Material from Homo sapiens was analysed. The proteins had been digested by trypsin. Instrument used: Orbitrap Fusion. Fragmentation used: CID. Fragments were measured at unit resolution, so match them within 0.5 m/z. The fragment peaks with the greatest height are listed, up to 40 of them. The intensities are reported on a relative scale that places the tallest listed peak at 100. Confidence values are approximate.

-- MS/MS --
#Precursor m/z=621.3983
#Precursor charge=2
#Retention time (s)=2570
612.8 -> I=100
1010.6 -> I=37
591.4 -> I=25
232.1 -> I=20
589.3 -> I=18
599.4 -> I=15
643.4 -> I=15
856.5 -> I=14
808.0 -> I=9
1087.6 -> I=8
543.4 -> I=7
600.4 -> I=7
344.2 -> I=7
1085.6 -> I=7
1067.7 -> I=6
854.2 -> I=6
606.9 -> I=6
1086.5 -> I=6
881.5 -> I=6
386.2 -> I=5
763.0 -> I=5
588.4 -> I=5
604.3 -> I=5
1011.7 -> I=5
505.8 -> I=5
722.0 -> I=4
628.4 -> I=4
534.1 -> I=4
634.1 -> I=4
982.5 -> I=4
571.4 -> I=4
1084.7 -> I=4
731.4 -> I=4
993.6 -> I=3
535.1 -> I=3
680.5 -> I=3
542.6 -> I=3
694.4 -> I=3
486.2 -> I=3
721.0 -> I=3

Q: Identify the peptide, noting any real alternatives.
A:
* (tmt)-RVVLLAEGR	fairly confident, 90%

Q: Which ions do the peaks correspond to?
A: 232.1 y2; 856.5 y8; 386.2 b1; 881.5 b6; 1010.6 b7; 1067.7 b8; 344.2 y3-NH3; 680.5 b4-NH3; 993.6 b7-NH3; 612.8 parent-H2O^2; 1011.7 b7 13C